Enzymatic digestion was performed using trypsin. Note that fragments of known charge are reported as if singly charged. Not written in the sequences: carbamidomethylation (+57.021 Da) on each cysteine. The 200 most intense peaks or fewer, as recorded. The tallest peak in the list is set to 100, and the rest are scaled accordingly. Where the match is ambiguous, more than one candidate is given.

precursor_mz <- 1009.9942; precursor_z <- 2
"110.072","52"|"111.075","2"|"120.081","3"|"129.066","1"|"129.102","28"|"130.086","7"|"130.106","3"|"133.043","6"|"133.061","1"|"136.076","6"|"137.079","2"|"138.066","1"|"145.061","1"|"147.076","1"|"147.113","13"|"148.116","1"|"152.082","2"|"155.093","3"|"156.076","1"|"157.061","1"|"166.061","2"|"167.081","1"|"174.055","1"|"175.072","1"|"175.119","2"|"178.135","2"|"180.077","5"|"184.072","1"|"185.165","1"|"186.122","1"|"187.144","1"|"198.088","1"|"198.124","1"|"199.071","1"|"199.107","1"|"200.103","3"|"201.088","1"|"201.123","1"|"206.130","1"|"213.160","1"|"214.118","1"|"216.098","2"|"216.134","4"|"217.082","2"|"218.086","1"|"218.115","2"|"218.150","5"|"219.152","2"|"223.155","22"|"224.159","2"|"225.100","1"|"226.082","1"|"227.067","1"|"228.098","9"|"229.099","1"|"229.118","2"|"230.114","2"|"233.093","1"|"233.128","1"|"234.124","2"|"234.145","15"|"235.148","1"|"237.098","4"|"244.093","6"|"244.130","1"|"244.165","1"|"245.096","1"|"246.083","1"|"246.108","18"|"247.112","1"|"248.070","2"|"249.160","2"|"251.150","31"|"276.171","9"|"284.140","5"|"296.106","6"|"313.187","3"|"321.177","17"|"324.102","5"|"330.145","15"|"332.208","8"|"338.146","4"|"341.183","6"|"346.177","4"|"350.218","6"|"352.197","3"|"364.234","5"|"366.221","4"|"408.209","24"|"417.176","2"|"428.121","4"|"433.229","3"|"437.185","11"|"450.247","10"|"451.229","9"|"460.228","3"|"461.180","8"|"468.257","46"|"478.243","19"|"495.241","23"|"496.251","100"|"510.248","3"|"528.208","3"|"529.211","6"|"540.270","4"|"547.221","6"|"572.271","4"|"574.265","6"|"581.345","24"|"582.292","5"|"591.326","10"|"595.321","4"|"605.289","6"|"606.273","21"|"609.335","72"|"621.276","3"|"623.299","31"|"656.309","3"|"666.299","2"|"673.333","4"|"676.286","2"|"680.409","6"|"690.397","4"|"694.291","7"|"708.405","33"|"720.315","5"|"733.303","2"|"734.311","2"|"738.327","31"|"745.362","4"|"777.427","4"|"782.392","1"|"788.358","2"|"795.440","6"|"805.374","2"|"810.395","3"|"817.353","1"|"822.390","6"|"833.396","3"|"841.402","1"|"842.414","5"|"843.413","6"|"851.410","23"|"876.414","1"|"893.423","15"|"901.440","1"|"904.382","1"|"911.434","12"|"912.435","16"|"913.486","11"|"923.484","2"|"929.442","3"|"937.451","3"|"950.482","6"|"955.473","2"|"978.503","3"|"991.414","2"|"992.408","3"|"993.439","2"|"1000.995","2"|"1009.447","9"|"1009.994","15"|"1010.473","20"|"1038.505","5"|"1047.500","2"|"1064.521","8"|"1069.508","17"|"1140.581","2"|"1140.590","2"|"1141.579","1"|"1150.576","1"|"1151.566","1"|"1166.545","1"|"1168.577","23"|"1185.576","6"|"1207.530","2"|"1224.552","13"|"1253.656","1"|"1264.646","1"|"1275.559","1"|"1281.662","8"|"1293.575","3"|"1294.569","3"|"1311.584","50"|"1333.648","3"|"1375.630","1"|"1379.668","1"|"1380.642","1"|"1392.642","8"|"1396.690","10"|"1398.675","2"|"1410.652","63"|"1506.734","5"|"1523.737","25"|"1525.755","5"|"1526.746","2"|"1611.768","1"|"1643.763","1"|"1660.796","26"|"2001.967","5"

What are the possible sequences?
SGTLHIVSCNVLDQSSSSK, firm, 99%

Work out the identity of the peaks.
496.251: b5; 609.335: b6; 1410.652: y13; 110.072: Imm-H; 1311.584: y12; 468.257: a5; 708.405: b7; 738.327: y7; 623.299: y6; 251.150: int LH; 129.102: y1-18; 1660.796: y15; 1523.737: y14; 408.209: y4; 581.345: a6; 851.410: y8; 495.241: y5; 1168.577: b11; 223.155: int LH-28; 606.273: y6-17; 246.108: b3; 1069.508: b10; 321.177: y3; 1009.994: parent^2+; 893.423: b17^2+; 234.145: y2; 1224.552: y11; 147.113: y1; 1396.690: b13; 591.326: b6-18; 228.098: b3-18; 1281.662: b12; 1392.642: y13-18; 461.180: int VSCN; 1064.521: y10; 130.086: y1-17; 950.482: y9; 244.093: int DQ; 605.289: y6-18; 680.409: a7; 795.440: b8; 341.183: b4-18; 822.390: y15-17^2+; 350.218: int HIV; 133.043: Imm-C(cam); 364.234: int LHI; 720.315: y7-18; 1506.734: b14-18; 216.134: y2-18; 690.397: b7-18; 777.427: b8-18; 1294.569: y12-17; 352.197: int TLH; 1293.575: y12-18; 937.451: b9-18; 833.396: y8-18; 130.106: y1-18 isotope; 1140.581: a11; 1207.530: y11-17; 955.473: b9; 248.070: int SC; 224.159: int LH-28 isotope; 218.115: a3; 1000.995: parent-18^2+; 216.098: int QS; 229.118: int LD; 111.075: Imm-H isotope; 1047.500: y10-17; 198.088: int QS-18; 235.148: y2 isotope; 157.061: int SS-18; 247.112: b3 isotope; 175.072: int SS; 201.123: int LD-28; 185.165: int IV-28; 841.402: b16-17^2+; 1141.579: a11 isotope; 147.076: int SS-28; 145.061: b2; 1611.768: b15; 229.099: b3-18 isotope; 186.122: int NV-28; 148.116: y1 isotope; 1643.763: y15-17; 1379.668: b13-17; 1150.576: b11-18; 1264.646: b12-17; 214.118: int NV; 245.096: int DQ isotope; 213.160: int IV

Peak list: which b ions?
b2, b3, b5, b6, b7, b8, b9, b10, b11, b12, b13, b15 and b17.

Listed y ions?
y1, y2, y3, y4, y5, y6, y7, y8, y9, y10, y11, y12, y13, y14 and y15.

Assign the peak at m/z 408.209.
The peak at m/z 408.209 is y4: the last 4 residues (SSSK), charge 1+.